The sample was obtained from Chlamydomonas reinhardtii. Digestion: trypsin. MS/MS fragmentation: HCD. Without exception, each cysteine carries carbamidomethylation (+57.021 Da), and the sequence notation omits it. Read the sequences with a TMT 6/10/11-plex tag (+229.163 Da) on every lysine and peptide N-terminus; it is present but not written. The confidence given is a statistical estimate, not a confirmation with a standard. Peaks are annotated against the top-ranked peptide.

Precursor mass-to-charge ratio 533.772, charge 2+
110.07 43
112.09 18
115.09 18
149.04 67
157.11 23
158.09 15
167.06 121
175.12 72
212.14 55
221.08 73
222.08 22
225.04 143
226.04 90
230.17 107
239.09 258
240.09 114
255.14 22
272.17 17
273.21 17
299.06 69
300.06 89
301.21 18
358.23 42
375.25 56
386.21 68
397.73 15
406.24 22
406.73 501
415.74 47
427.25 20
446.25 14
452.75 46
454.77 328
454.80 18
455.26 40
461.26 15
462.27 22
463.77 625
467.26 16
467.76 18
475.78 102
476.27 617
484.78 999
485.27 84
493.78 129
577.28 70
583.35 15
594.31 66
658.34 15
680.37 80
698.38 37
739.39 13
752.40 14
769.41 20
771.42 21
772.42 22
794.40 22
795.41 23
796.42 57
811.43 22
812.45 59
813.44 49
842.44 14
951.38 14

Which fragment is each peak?
175.12 [y1+ +R], 272.17 [y2+ +P], 386.21 [y4+ +GG], 301.21 [b1+ +A], 358.23 [b2+ +G], 157.11 [y1-H2O+], 158.09 [y1-NH3+], 255.14 [y2-NH3+], 427.25 [b3-H3PO4+], 583.35 [b4-H3PO4+], 397.73 [b7-H3PO4++], 273.21 [a1+], 484.78 [prec-H3PO4++], 112.09 [imm. R-NH3], 230.17 [whole tag]

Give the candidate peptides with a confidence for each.
AGS[Phospho]RGGPR
Match probability: 99%

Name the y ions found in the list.
y1, y2 and y4.

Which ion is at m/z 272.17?
The peak at m/z 272.17 is assigned to y2+, which represents the last 2 residues (PR), charge 1+.

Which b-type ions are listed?
b1 and b2.

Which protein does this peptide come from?
EF-hand domain-containing protein (CHLRE_09g413950v5, A0A2K3DFU4), residues 1833 to 1840.